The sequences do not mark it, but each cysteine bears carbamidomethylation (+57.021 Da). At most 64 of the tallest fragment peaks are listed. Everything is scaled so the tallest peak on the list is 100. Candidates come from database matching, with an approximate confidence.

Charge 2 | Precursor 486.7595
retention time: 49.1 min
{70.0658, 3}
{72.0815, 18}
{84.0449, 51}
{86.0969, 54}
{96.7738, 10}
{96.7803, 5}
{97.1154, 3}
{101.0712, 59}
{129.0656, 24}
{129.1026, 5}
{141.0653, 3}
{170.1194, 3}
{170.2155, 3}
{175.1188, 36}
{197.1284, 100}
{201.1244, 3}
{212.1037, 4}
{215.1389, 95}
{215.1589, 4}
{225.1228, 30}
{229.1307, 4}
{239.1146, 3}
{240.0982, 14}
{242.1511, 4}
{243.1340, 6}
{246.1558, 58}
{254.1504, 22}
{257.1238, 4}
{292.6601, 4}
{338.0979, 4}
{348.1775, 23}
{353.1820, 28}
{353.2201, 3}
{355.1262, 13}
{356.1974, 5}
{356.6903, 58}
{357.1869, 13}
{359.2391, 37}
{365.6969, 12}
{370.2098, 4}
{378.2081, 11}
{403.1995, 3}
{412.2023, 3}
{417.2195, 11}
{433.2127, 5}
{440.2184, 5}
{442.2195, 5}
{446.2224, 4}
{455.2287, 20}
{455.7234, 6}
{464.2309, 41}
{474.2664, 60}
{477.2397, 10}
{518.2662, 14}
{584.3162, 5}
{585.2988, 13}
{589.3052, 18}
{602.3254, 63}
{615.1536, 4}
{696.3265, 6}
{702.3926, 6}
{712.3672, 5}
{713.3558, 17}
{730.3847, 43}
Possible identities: {"EIQQDIAR": "99%"}
Modifications: none | Theoretical neutral mass: 971.5036 Da | Intensity explained: 62% | Bonds covered: 6 of 7 | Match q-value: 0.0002 | Taxon: Escherichia coli | Measured neutral mass: 971.504 Da | Residues the ladder does not order: E1-I2
Marked peaks:
84.0449  immonium E-H2O
86.0969  immonium L/I
101.0712  immonium Q
175.1188  y1
215.1389  a2
225.1228  b2-H2O
229.1307  y2-NH3
242.1511  internal IQ
243.1340  b2
246.1558  y2
257.1238  internal QQ
292.6601  y5-H2O++
353.1820  b3-H2O
356.6903  y6-H2O++
359.2391  y3
365.6969  y6++
370.2098  internal IQQ
474.2664  y4
584.3162  y5-H2O
585.2988  y5-NH3
602.3254  y5
712.3672  y6-H2O
713.3558  y6-NH3
730.3847  y6
Probable second peptide in the scan: ATVLATGGAGR, 2+, precursor 487.28. Ions: y5 417.2195, y6 518.2662, y7 589.3052, y8 702.3926

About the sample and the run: Organisms in this study: Escherichia coli and Bacillus subtilis subsp. subtilis 6051-HGW. Recorded for this sample: strain: K12; material: cells; medium: M9 minimal medium with glucose; treatment: glucose-2-13C labeling; dose: 0% 13C2 glucose (natural abundance). The protease used was trypsin. Instrument: Q Exactive Plus (fragmentation by HCD).